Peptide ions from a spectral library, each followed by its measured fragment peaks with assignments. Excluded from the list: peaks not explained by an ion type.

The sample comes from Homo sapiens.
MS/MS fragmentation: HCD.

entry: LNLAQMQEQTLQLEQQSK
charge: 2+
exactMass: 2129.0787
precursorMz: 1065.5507
peak_list:
  129.102: 12.5  # y1-H2O
  200.103: 10.3  # AQ internal
  200.139: 7.3  # a2
  211.108: 6.6  # b2-NH3
  228.134: 100.0  # b2
  234.144: 11.5  # y2
  242.150: 6.8  # LQ internal
  258.109: 7.0  # QE internal
  260.106: 8.7  # QM internal
  299.171: 10.5  # NLA internal
  313.187: 8.1  # LAQ internal
  341.218: 42.1  # b3
  345.177: 8.3  # y3-NH3
  362.203: 16.8  # y3
  371.191: 9.4  # QLE internal
  412.255: 12.3  # b4
  473.234: 15.3  # y4-NH3
  490.262: 23.8  # y4
  540.312: 10.0  # b5
  601.292: 6.6  # y5-H2O
  619.304: 29.0  # y5
  671.353: 6.7  # b6
  732.387: 33.4  # y6
  843.423: 10.7  # y7-NH3
  860.447: 13.1  # y7
  973.528: 18.7  # y8
  1074.576: 22.3  # y9
  1185.612: 9.0  # y10-NH3
  1202.632: 16.3  # y10
  1331.678: 15.5  # y11
  1459.732: 10.8  # y12
  1590.775: 14.2  # y13
Chance of being right: 99%

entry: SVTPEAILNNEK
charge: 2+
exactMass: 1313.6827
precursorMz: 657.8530
peak_list:
  129.103: 14.9  # y1-H2O
  130.087: 5.1  # y1-NH3
  147.114: 8.4  # y1
  159.114: 50.0  # a2
  171.114: 6.2  # TP-CO internal
  187.109: 62.0  # b2
  199.109: 23.0  # TP internal
  227.104: 25.9  # PE internal
  288.157: 22.0  # b3
  298.141: 18.6  # PEA internal
  328.152: 6.2  # TPE internal
  390.200: 6.0  # y3
  399.190: 7.3  # TPEA internal
  411.227: 9.4  # PEAI internal
  487.219: 5.3  # y4-NH3
  504.244: 27.2  # y4
  505.765: 5.9  # y9-NH3^2
  514.277: 100.0  # y9^2
  524.310: 5.0  # PEAIL internal
  555.794: 6.9  # y10-H2O^2
  564.801: 34.0  # y10^2
  617.328: 41.4  # y5
  730.411: 24.1  # y6
  801.449: 57.8  # y7
  930.493: 31.4  # y8
  1027.546: 82.1  # y9
  1128.596: 20.9  # y10
Chance of being right: 99%

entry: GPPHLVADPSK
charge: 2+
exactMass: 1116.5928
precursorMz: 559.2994
peak_list:
  110.072: 7.9  # H immonium
  127.087: 12.7  # a2
  129.103: 17.4  # y1-H2O
  130.087: 10.8  # y1-NH3
  147.114: 24.5  # y1
  155.083: 10.7  # b2
  185.094: 9.2  # PS internal
  234.146: 20.7  # y2
  313.190: 12.3  # y3-H2O
  331.200: 100.0  # y3
  433.740: 7.7  # y8^2
  434.241: 8.2  # y8^2 M+1
  517.264: 9.7  # y5
  616.335: 10.9  # y6
  963.532: 8.9  # y9
Chance of being right: 90%